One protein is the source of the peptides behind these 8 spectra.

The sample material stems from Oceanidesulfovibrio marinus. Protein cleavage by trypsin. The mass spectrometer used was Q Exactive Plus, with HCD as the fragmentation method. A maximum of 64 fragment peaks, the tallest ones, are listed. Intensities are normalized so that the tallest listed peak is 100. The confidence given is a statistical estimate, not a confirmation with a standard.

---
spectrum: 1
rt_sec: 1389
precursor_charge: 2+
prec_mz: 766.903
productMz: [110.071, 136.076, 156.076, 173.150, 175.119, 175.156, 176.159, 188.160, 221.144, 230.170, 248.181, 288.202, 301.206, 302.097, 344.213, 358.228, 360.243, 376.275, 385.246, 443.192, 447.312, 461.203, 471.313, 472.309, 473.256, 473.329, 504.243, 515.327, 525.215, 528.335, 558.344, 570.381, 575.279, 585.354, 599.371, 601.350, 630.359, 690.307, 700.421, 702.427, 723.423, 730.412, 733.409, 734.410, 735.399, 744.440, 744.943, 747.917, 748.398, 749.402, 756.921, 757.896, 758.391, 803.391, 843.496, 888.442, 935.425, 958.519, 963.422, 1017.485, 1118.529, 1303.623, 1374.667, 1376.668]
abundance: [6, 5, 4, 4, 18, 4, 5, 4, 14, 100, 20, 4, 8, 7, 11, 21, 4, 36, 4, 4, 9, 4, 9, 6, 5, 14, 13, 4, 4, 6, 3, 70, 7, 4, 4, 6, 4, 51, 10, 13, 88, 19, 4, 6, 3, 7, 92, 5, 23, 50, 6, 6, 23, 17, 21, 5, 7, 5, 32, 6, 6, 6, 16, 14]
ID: (tmt)-NC(cam)ADIC(cam)PPK(tmt) (0.99)
Peak annotations: {"230.170": "intact tag", "344.213": "b1", "376.275": "y1", "473.329": "y2", "504.243": "b2", "570.381": "y3", "575.279": "b3", "690.307": "b4", "730.412": "y4", "757.896": "parent-18^2", "758.391": "parent-17^2", "803.391": "b5", "843.496": "y5", "935.425": "a6", "958.519": "y6", "963.422": "b6"}

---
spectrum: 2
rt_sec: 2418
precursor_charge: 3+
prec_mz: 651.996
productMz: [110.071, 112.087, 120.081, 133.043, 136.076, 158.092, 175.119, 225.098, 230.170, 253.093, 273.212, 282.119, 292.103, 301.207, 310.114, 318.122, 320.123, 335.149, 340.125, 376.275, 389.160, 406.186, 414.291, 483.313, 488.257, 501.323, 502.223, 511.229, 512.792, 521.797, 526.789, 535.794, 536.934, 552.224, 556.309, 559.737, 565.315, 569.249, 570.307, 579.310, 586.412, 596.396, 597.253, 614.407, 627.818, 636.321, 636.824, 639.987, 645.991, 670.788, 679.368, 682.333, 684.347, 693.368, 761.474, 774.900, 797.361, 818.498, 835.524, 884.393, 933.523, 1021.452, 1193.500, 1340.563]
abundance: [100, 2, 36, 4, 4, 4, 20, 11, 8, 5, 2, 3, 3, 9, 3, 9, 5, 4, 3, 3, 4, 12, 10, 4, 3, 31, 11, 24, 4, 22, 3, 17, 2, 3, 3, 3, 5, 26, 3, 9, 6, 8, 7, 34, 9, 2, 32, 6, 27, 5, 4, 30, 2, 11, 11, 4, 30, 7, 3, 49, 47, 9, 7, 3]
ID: (tmt)-ALSIFGDHSDIYAC(cam)R (0.99)
Peak annotations: {"110.071": "imm H", "112.087": "imm R-17", "120.081": "imm F", "133.043": "imm C(cam)", "136.076": "imm Y", "158.092": "y1-17", "175.119": "y1", "225.098": "HS internal", "230.170": "intact tag", "253.093": "DH internal", "273.212": "a1", "301.207": "b1", "310.114": "GDH internal", "318.122": "y2-17", "320.123": "FGD internal", "335.149": "y2", "340.125": "DHS internal", "389.160": "y3-17", "406.186": "y3", "414.291": "b2", "483.313": "b3-18", "501.323": "b3", "502.223": "y8-18^2", "511.229": "y8^2", "526.789": "b8-18^2", "535.794": "b8^2", "552.224": "y4-17", "559.737": "y9-18^2", "569.249": "y4", "570.307": "b9-18^2", "579.310": "b9^2", "586.412": "a4", "596.396": "b4-18", "597.253": "y10^2", "614.407": "b4", "627.818": "b10-18^2", "636.824": "b10^2", "645.991": "parent-18^3", "670.788": "y11^2", "682.333": "y5", "693.368": "b11^2", "761.474": "b5", "774.900": "b12^2", "797.361": "y6", "818.498": "b6", "884.393": "y7", "933.523": "b7", "1021.452": "y8", "1193.500": "y10", "1340.563": "y11"}

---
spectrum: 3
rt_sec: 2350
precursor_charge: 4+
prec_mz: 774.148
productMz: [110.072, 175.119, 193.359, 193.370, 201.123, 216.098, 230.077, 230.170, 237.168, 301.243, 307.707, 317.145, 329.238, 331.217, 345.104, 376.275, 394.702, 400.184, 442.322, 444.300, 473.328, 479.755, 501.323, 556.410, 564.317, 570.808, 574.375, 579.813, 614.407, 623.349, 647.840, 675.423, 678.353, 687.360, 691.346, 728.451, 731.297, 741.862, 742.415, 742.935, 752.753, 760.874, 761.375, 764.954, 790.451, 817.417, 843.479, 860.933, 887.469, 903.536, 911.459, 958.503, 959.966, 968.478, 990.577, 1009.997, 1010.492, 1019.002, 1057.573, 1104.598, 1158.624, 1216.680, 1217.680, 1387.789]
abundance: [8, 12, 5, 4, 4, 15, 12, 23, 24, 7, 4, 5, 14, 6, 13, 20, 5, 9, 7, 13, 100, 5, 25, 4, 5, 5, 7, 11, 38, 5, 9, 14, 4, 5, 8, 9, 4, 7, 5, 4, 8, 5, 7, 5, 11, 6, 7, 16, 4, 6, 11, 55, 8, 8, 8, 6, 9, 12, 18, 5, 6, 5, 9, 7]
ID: (tmt)-TIGINDDVTNTSLDYDHSLDTTPK(tmt) (0.99)
Peak annotations: {"110.072": "imm H", "201.123": "VT internal", "216.098": "TN internal", "230.077": "ND internal", "230.170": "intact tag", "237.168": "y2^2", "317.145": "TNT internal", "331.217": "b1", "345.104": "NDD internal", "376.275": "y1", "400.184": "GIND internal", "444.300": "b2", "473.328": "y2", "501.323": "b3", "564.317": "y8^2", "574.375": "y3", "614.407": "b4", "675.423": "y4", "728.451": "b5", "760.874": "y11^2", "761.375": "y11^2 M+1", "790.451": "y5", "817.417": "y12^2", "843.479": "b6", "860.933": "y13^2", "903.536": "y6", "911.459": "y14^2", "958.503": "b7", "959.966": "y15-17^2", "968.478": "y15^2", "1009.997": "y16-18^2", "1010.492": "y16-17^2", "1019.002": "y16^2", "1057.573": "b8", "1158.624": "b9"}

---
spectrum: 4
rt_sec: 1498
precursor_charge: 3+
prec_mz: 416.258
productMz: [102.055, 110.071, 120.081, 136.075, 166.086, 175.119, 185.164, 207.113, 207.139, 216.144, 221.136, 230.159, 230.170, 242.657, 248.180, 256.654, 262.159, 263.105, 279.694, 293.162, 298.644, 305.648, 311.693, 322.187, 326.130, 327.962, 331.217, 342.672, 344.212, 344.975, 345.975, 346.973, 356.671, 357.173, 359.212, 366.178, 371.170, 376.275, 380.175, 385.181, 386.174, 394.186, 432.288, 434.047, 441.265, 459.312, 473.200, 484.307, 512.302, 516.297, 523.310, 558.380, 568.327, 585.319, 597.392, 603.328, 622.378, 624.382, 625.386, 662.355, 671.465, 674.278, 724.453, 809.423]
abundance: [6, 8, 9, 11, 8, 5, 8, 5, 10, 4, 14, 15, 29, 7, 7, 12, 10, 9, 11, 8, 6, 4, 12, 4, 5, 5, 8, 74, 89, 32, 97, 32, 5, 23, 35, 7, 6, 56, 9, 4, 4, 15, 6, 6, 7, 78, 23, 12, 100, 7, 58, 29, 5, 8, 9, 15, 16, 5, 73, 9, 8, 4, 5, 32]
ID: (tmt)-NPALVM(ox)K(tmt) (0.99)
Peak annotations: {"230.159": "y2-64^2", "230.170": "intact tag", "262.159": "y2^2", "279.694": "y3-64^2", "311.693": "y3^2", "344.212": "b1", "376.275": "y1", "441.265": "b2", "459.312": "y2-64", "484.307": "a3", "512.302": "b3", "523.310": "y2", "558.380": "y3-64", "597.392": "a4", "622.378": "y3", "625.386": "b4", "671.465": "y4-64", "724.453": "b5"}

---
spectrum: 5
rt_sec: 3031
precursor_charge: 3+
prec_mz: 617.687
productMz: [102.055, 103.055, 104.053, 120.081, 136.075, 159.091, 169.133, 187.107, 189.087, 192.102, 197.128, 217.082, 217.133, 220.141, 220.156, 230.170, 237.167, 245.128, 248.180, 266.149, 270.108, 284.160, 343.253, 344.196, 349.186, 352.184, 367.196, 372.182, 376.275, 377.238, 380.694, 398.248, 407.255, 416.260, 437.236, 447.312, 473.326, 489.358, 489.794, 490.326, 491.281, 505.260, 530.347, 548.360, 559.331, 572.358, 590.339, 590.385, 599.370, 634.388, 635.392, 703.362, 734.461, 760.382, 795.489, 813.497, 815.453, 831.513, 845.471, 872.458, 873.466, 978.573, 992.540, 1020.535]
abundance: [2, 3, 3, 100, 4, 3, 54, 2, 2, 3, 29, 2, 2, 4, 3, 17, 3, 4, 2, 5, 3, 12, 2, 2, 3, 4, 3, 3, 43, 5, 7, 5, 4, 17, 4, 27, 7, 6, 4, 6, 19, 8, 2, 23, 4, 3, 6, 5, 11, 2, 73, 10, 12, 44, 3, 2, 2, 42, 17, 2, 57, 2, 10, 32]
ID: (tmt)-FNPDGLFPVSTAK(tmt) (0.99)
Peak annotations: {"120.081": "imm F", "169.133": "PV-28 internal", "187.107": "VS internal", "189.087": "ST internal", "197.128": "PV internal", "217.133": "FP-28 internal", "230.170": "intact tag", "245.128": "FP internal", "266.149": "PVS-18 internal", "270.108": "PDG internal", "284.160": "PVS internal", "344.196": "FPV internal", "376.275": "y1", "377.238": "b1", "407.255": "y6-18^2", "416.260": "y6^2", "447.312": "y2", "489.794": "y7^2", "491.281": "b2", "530.347": "y3-18", "548.360": "y3", "635.392": "y4", "703.362": "b4", "734.461": "y5", "760.382": "b5", "813.497": "y6-18", "831.513": "y6", "845.471": "a6", "873.466": "b6", "978.573": "y7", "992.540": "a7", "1020.535": "b7"}

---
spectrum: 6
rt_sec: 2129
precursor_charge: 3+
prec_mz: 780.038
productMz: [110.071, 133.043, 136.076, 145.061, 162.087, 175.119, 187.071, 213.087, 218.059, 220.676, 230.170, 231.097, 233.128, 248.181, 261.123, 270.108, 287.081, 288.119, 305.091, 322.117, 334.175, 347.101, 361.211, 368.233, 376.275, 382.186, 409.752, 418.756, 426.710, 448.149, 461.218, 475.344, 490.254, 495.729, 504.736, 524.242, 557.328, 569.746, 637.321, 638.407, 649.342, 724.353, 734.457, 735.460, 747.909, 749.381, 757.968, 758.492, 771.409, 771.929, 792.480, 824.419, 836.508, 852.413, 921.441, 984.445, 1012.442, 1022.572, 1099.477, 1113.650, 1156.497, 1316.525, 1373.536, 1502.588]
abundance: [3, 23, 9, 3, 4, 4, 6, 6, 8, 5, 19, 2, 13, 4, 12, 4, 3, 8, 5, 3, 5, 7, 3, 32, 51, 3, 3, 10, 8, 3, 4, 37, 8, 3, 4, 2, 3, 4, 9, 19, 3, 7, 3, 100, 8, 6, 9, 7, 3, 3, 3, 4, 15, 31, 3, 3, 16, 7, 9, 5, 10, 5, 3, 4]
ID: (tmt)-MEFSGAC(cam)SGC(cam)GETPYVK(tmt) (0.99)
Peak annotations: {"133.043": "imm C(cam)", "136.076": "imm Y", "145.061": "SG internal", "187.071": "GE internal", "213.087": "ET-18 internal", "218.059": "GC(cam) internal", "230.170": "intact tag", "231.097": "ET internal", "233.128": "PY-28 internal", "261.123": "PY internal", "270.108": "GET-18 internal", "287.081": "C(cam)SG-18 internal", "288.119": "GET internal", "305.091": "C(cam)SG internal", "347.101": "C(cam)GE internal", "361.211": "b1", "368.233": "y4^2", "376.275": "y1", "409.752": "y5-18^2", "418.756": "y5^2", "448.149": "C(cam)GET internal", "475.344": "y2", "490.254": "b2", "637.321": "b3", "638.407": "y3", "724.353": "b4", "735.460": "y4", "824.419": "a6", "836.508": "y5", "852.413": "b6", "984.445": "a7", "1012.442": "b7", "1022.572": "y7", "1099.477": "b8", "1156.497": "b9", "1316.525": "b10", "1373.536": "b11", "1502.588": "b12"}

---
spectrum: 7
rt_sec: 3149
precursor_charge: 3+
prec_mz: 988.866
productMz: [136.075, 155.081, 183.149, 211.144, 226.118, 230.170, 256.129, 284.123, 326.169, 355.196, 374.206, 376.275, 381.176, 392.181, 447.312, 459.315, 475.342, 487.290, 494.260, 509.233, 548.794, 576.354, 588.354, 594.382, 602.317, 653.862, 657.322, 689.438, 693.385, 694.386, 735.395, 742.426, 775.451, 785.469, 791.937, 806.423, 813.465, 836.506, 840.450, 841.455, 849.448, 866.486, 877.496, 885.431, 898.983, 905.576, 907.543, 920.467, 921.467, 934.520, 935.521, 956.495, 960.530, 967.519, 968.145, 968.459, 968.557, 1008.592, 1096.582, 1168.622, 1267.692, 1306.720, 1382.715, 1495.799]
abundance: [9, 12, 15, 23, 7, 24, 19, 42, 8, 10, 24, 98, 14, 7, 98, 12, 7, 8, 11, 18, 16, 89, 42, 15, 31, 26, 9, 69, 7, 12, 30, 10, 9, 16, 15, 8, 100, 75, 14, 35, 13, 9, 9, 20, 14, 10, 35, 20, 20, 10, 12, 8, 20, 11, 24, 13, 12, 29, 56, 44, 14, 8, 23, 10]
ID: TK(tmt)EPGAPGEPLYLDVC(cam)TAFLEAK(tmt) (0.98)
Peak annotations: {"136.075": "imm Y", "155.081": "PG internal", "183.149": "PL-28 internal", "211.144": "PL internal", "226.118": "PGA internal", "230.170": "intact tag", "284.123": "EPG internal", "374.206": "PLY internal", "376.275": "y1", "381.176": "PGEP internal", "392.181": "YLD internal", "447.312": "y2", "459.315": "b2", "487.290": "PLYL internal", "494.260": "PGEPL internal", "509.233": "PGAPGE internal", "548.794": "b9^2", "576.354": "y3", "588.354": "b3", "602.317": "PLYLD internal", "653.862": "b11^2", "657.322": "PGEPLY internal", "689.438": "y4", "735.395": "b12^2", "742.426": "b5", "785.469": "a6", "791.937": "b13^2", "813.465": "b6", "836.506": "y5", "840.450": "b14-18^2", "849.448": "b14^2", "898.983": "b15^2", "907.543": "y6", "1008.592": "y7", "1096.582": "b9", "1168.622": "y8", "1267.692": "y9", "1306.720": "b11", "1382.715": "y10", "1495.799": "y11"}

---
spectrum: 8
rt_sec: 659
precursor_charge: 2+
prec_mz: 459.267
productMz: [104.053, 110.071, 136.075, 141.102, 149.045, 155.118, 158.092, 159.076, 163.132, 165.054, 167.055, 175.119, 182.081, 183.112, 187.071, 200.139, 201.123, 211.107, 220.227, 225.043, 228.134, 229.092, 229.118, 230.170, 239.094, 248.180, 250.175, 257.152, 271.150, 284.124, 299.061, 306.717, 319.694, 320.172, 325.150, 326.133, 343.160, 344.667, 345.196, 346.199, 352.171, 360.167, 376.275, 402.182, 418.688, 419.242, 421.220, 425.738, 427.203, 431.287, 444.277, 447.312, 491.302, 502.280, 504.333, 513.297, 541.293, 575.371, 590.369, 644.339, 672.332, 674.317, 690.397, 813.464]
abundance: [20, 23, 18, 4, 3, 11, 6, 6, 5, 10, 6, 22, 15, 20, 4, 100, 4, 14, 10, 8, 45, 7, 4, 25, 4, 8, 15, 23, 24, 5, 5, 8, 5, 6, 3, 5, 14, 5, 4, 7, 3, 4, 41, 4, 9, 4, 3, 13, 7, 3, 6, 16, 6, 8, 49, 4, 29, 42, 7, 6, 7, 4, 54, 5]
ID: NLDAGAK(tmt) (0.98)
Peak annotations: {"159.076": "DA-28 internal", "187.071": "DA internal", "200.139": "a2", "201.123": "LD-28 internal", "211.107": "b2-17", "228.134": "b2", "229.118": "LD internal", "230.170": "intact tag", "325.150": "b3-18", "326.133": "b3-17", "343.160": "b3", "376.275": "y1", "447.312": "y2", "504.333": "y3", "575.371": "y4", "690.397": "y5"}

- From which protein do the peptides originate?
  Pyruvate:ferredoxin oxidoreductase (nifJ, A0ABX6NC80).

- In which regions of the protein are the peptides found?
  ALSIFGDHSDIYACR (120-134), TKEPGAPGEPLYLDVCTAFLEAK (330-352), NLDAGAK (380-386), TIGINDDVTNTSLDYDHSLDTTPK (390-413), FNPDGLFPVSTAK (656-668), NCADICPPK (747-755), NPALVMK (756-762), MEFSGACSGCGETPYVK (803-819).

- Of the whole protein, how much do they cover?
  Out of 1219 residues, 115; that is 9%.